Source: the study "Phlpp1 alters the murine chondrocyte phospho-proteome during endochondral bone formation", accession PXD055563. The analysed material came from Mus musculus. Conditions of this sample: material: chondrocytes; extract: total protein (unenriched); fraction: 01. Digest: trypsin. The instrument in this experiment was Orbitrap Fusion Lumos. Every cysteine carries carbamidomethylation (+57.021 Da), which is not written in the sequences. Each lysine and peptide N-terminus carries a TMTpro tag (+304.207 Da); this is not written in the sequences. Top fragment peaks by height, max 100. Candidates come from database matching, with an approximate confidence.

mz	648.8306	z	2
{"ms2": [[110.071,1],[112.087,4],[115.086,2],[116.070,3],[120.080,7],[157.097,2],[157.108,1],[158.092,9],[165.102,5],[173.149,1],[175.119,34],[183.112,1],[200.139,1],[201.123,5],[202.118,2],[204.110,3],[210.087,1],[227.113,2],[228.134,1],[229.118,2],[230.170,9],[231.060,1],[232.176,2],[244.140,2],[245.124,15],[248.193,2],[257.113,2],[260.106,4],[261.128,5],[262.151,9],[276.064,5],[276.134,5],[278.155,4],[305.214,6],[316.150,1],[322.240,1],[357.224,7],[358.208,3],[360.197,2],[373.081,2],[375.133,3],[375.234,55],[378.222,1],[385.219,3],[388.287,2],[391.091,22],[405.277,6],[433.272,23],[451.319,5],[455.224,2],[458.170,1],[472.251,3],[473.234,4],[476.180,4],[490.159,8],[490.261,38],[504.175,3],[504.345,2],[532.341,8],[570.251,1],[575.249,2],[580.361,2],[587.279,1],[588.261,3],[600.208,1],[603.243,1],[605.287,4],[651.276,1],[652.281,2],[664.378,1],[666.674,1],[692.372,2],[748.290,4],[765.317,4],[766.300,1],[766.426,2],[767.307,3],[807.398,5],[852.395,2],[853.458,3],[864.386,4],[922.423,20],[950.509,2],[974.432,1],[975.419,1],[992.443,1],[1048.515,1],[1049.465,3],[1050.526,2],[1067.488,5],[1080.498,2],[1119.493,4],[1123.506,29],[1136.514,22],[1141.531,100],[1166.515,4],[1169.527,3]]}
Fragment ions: 175.12 (y1); 262.15 (y2); 375.23 (y3); 490.26 (y4); 605.29 (y5); 765.32 (y6); 864.39 (y7); 433.27 (b1); 532.34 (b2); 692.37 (b3); 807.40 (b4); 922.42 (b5); 157.11 (y1-18); 158.09 (y1-17); 244.14 (y2-18); 245.12 (y2-17); 357.22 (y3-18); 358.21 (y3-17); 472.25 (y4-18); 473.23 (y4-17); 587.28 (y5-18); 588.26 (y5-17); 748.29 (y6-17); 405.28 (a1); 504.35 (a2); 664.38 (a3); 183.11 (IS-18 internal); 201.12 (IS internal); 229.12 (DI internal); 231.06 (DD internal); 260.11 (VC internal); 276.06 (CD internal); 316.15 (DIS internal); 375.13 (VCD internal); 391.09 (CDD internal); 490.16 (VCDD internal); 504.18 (CDDI internal); 112.09 (immonium R-17); 305.21 (intact tag)
Candidates:
1. QVCDDISR 0.99
Mods: only the fixed ones
Molecular formula: C46[13C]7H90N14[15N]2O19S
Precursor error: +0.2 ppm
Matched intensity: 54%
Cleavages seen: 7 of 7
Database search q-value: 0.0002
Protein: Steroid receptor RNA activator 1 (Sra1, Q80VJ2)
Position in protein: 118-125
Observed mass: 1295.647 Da
Order not fixed by the main ion series: none